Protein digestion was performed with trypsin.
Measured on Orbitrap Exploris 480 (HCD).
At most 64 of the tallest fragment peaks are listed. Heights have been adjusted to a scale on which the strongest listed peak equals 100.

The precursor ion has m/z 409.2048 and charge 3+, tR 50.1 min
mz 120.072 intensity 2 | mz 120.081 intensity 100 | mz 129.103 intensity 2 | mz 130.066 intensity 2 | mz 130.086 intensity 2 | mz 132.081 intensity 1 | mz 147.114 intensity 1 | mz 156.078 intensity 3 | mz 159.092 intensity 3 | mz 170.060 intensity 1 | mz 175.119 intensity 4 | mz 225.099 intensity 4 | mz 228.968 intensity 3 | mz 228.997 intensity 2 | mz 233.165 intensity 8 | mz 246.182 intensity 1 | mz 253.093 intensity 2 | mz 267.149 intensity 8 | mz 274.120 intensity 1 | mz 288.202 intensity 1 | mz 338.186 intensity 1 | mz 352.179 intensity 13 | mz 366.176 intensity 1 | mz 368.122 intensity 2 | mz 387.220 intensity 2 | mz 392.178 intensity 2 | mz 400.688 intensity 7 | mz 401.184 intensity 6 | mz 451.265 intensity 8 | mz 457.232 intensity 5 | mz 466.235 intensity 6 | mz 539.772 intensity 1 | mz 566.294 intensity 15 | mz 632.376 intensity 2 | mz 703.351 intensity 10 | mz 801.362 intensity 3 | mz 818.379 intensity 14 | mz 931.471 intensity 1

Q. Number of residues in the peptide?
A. The peptide has 9 residues.

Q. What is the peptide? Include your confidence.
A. FFLDHDYLR (confident, 99%)

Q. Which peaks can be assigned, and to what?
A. imm. F (120.081), y1 (175.119), internal-DH-CO (225.099), internal-DH (253.093), a2 (267.149), y2 (288.202), y5++ (352.179), internal-LDH (366.176), internal-DHD (368.122), internal-DYL (392.178), y6-H2O++ (400.688), y6-NH3++ (401.184), y3 (451.265), y7-H2O++ (457.232), y7++ (466.235), y8++ (539.772), y4 (566.294), y5 (703.351), y6 (818.379), y7 (931.471)

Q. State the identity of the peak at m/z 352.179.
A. That's y5++ at m/z 352.179, in other words the last 5 residues (HDYLR), charge 2+.

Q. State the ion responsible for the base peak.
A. The m/z 120.081 peak is imm. F, meaning the immonium ion of phenylalanine.

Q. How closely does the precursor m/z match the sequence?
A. Theoretical m/z 409.2049; mass error -0.2 ppm.